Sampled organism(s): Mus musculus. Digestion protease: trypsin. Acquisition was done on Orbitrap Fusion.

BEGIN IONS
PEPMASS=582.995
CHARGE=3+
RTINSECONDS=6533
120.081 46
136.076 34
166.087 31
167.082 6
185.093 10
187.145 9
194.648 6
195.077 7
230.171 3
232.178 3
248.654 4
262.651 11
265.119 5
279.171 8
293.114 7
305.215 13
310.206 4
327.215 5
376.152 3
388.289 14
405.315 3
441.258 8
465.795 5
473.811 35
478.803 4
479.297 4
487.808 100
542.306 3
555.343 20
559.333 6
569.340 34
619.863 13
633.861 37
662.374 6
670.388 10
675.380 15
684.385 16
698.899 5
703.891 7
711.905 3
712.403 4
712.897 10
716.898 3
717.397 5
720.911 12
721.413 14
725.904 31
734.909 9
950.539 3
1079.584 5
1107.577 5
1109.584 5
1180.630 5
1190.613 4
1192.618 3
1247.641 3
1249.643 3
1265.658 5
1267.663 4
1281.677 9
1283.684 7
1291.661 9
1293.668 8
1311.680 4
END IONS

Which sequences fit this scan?
RGINTK[TMTpro]YETTIF, probability 0.99

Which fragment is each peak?
- 120.08: immonium F
- 136.08: immonium Y
- 166.09: y(1)
- 262.65: b(5)-H2O^2
- 265.12: int. YE-CO
- 279.17: y(2)
- 293.11: int. YE
- 305.22: tag ion
- 327.22: b(3)
- 441.26: b(4)
- 478.80: b(6)-H2O^2
- 479.30: b(6)-NH3^2
- 487.81: b(6)^2
- 542.31: b(5)
- 569.34: b(7)^2
- 633.86: b(8)^2
- 675.38: b(9)-H2O^2
- 684.39: b(9)^2
- 725.90: b(10)-H2O^2
- 734.91: b(10)^2

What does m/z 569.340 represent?
The peak at m/z 569.340 is assigned to b(7)^2, which represents the first 7 residues (RGINTKY), charge 2+.

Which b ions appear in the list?
b3, b4, b5, b6, b7, b8, b9 and b10.